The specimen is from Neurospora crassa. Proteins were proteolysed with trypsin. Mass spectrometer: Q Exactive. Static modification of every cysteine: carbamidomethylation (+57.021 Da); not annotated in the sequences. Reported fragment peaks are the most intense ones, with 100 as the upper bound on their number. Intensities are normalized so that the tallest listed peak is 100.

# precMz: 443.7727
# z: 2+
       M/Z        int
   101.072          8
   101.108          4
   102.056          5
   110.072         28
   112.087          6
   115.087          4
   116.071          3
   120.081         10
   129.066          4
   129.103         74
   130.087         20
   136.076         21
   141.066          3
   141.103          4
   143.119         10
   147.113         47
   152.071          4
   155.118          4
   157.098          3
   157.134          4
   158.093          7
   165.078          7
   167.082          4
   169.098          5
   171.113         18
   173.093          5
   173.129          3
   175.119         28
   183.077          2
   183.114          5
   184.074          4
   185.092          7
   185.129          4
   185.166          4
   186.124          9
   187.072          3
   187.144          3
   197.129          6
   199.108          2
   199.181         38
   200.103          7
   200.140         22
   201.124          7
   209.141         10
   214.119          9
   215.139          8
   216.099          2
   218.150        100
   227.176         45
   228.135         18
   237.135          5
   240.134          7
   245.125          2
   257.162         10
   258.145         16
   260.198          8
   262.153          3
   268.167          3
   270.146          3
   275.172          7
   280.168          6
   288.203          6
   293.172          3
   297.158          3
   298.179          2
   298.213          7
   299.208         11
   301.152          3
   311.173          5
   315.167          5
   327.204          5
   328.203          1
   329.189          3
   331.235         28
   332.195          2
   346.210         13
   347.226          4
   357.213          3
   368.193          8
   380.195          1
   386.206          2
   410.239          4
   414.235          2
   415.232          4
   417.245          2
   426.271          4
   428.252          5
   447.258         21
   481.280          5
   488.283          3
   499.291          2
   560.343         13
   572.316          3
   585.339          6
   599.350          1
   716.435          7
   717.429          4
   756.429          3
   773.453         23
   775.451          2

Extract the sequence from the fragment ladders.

Precursor: m/z 443.7727; charge: 2+; neutral mass: 885.531 Da.

y ladder as read from the C-terminus, with water plus a proton (19.018) as the base:
y1 147.113: +128.095 = K
y2 275.172: +128.059 = Q
y3 346.210: +71.038 = A
y4 447.258: +101.048 = T
y5 560.343: +113.085 = L/I
y(n) 716.435: +156.092 = a gap (could be R, or G + V, in either order)
y(n) 773.453: +57.018 = G
Taking the last y ion from MH+ leaves 113.09 = L/I

The b ions, taken from the N-terminus, build up from a proton (1.007):
b2 171.113: +170.106 = a gap (could be A + V, or G + L/I, in either order)
b3 228.135: +57.022 = G
b4 327.204: +99.069 = V

Matched to IGGVITAQK, 885.528 Da calc. These steps cannot tell L from I.

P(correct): 99%
Fragment ions:
- 147.113: y1
- 275.172: y2
- 346.210: y3
- 447.258: y4
- 560.343: y5
- 716.435: y7
- 773.453: y8
- 171.113: b2
- 228.135: b3
- 327.204: b4
- 129.103: y1-H2O
- 130.087: y1-NH3
- 257.162: y2-H2O
- 258.145: y2-NH3
- 756.429: y8-NH3
- 143.119: a2
- 200.140: a3
- 299.208: a4
- 214.119: int(GGV)
- 301.152: int(TAQ)
- 414.235: int(ITAQ)
- 101.072: immonium Q
- 101.108: immonium K